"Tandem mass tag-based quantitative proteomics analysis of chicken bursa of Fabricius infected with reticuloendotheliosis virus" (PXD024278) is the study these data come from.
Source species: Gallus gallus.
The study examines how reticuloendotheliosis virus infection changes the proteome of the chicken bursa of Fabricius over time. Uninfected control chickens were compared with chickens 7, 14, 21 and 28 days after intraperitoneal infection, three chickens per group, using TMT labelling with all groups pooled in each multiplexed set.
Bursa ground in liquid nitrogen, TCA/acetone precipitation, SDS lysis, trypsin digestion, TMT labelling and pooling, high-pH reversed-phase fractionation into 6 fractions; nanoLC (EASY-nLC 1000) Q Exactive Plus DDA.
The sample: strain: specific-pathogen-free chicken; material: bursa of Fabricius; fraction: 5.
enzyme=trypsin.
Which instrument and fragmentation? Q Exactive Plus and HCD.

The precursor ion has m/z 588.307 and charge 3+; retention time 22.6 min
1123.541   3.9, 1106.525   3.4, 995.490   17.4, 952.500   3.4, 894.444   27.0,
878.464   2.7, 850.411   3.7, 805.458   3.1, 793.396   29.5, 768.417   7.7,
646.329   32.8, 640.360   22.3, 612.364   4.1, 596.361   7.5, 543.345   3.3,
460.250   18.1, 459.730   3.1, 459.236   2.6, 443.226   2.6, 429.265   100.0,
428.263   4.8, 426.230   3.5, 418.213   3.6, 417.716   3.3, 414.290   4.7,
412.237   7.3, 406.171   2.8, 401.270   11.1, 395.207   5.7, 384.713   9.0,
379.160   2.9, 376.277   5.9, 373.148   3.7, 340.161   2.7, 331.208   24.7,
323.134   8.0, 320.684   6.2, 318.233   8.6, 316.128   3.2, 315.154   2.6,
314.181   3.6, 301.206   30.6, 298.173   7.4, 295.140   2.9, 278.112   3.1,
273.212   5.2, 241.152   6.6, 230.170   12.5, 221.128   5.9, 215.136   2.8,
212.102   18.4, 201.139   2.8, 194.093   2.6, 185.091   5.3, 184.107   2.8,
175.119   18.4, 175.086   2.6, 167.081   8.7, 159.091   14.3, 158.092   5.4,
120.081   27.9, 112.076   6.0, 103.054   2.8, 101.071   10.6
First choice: [TMT6plex]-AQPNQTTFWEGVR
Match probability: 0.99
Molecular formula: C76[13C]4H120N21[15N]O23; Calculated monoisotopic mass: 1761.9001 Da; Matched intensity: 76%; Cleavages seen: 10 of 12; Protein match: Thymocyte nuclear protein 1 (THYN1, Q90679); Residues: 99-111; Observed mass: 1761.899 Da; Order taken from the database: P3-N4, G11-V12
Peak identities: 101.071 imm Q, 120.081 imm F, 158.092 y1-NH3, 159.091 imm W, 175.119 y1, 184.107 internal-PN-CO, 212.102 internal-PN, 230.170 whole tag, 273.212 a1, 301.206 b1, 314.181 y3-NH3, 315.154 y5-NH3(2+), 316.128 internal-WE, 331.208 y3, 340.161 internal-QPN, 373.148 internal-WEG, 401.270 a2, 412.237 b2-NH3, 429.265 b2, 443.226 y4-NH3, 460.250 y4, 612.364 a4, 640.360 b4, 646.329 y5, 768.417 b5, 793.396 y6, 894.444 y7, 952.500 b7-H2O, 995.490 y8, 1106.525 y9-NH3, 1123.541 y9